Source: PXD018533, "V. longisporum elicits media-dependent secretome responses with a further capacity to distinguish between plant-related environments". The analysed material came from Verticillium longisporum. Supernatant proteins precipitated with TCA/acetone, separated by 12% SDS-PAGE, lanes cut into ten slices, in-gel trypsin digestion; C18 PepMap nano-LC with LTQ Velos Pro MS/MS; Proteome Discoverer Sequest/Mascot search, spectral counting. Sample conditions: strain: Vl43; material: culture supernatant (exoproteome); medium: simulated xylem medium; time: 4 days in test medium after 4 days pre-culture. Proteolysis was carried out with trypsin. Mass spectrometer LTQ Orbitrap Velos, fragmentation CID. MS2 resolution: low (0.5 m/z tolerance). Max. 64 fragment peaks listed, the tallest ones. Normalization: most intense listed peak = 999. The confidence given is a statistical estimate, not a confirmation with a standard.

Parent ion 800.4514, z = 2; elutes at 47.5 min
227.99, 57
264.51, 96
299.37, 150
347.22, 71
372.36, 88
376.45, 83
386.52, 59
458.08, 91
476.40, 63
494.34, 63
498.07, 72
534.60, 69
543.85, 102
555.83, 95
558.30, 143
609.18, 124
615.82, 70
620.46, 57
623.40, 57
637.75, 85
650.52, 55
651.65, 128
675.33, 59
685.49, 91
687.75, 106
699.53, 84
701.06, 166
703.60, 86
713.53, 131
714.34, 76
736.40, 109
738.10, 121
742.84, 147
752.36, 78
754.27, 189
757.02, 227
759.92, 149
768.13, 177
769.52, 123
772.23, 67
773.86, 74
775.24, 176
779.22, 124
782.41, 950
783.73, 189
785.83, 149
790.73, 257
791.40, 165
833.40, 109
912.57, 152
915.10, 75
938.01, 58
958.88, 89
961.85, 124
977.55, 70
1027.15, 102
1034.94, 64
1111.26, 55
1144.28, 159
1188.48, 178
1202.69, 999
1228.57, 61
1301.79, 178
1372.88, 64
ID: NIAVPAGTTLDLSSLK - likely, 75%
Observed mass: 1598.888 Da
Matched peaks:
227.99, 57 = b2
264.51, 96 = none
299.37, 150 = b3
347.22, 71 = y3
372.36, 88 = none
376.45, 83 = none
386.52, 59 = none
458.08, 91 = none
476.40, 63 = none
494.34, 63 = none
498.07, 72 = none
534.60, 69 = none
543.85, 102 = none
555.83, 95 = none
558.30, 143 = none
609.18, 124 = none
615.82, 70 = none
620.46, 57 = none
623.40, 57 = b7
637.75, 85 = none
650.52, 55 = none
651.65, 128 = y13^2
675.33, 59 = none
685.49, 91 = none
687.75, 106 = none
699.53, 84 = none
701.06, 166 = none
703.60, 86 = none
713.53, 131 = none
714.34, 76 = none
736.40, 109 = none
738.10, 121 = none
742.84, 147 = none
752.36, 78 = none
754.27, 189 = none
757.02, 227 = none
759.92, 149 = none
768.13, 177 = none
769.52, 123 = none
772.23, 67 = none
773.86, 74 = none
775.24, 176 = none
779.22, 124 = none
782.41, 950 = none
783.73, 189 = none
785.83, 149 = none
790.73, 257 = none
791.40, 165 = parent-H2O^2
833.40, 109 = none
912.57, 152 = none
915.10, 75 = none
938.01, 58 = none
958.88, 89 = none
961.85, 124 = none
977.55, 70 = y9
1027.15, 102 = none
1034.94, 64 = none
1111.26, 55 = none
1144.28, 159 = none
1188.48, 178 = none
1202.69, 999 = y12
1228.57, 61 = none
1301.79, 178 = y13
1372.88, 64 = y14